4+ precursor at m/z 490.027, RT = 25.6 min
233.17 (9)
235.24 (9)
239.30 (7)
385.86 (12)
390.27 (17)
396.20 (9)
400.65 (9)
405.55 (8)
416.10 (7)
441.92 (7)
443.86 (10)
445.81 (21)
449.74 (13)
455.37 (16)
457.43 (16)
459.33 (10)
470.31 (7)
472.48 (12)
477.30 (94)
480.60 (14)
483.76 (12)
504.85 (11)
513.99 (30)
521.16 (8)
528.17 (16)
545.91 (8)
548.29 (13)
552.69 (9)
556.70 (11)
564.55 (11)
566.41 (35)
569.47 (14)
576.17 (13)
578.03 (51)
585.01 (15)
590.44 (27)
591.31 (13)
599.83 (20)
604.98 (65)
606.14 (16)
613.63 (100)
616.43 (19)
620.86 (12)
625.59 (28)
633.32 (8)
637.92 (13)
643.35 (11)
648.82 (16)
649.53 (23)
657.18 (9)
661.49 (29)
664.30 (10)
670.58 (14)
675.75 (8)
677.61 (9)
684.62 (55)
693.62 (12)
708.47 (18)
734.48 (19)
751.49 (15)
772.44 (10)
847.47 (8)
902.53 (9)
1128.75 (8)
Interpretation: AAPPKKDPHIIQALSGGEK, confident
Modifications: none
Calculated mass: 1956.0793 Da
Precursor neutral mass: 1956.079 Da
Labelled peaks: [(477.30, "y5"), (684.62, "b13^2+"), (661.49, "y7"), (625.59, "y12^2+"), (590.44, "y6"), (708.47, "b7"), (390.27, "y4"), (648.82, "b12^2+"), (585.01, "b11^2+"), (591.31, "y6 isotope"), (772.44, "y8-NH3"), (902.53, "y9"), (233.17, "b5^2+"), (239.30, "y5^2+")]

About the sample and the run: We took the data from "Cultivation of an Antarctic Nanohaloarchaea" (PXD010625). Sample conditions: run type: fraction series; organism: Candidatus Nanohaloarchaeum antarcticus with Halorubrum lacusprofundi (enrichment co-culture); material: cells (whole cell protein extract); extract: SDS-PAGE gel slice, in-gel trypsin digest; fraction: gel slice 95-175 kDa. The peptides come from proteins digested with trypsin. Measurements were performed with Orbitrap Fusion Lumos as the instrument. Fragments were measured at unit resolution, so match them within 0.5 m/z.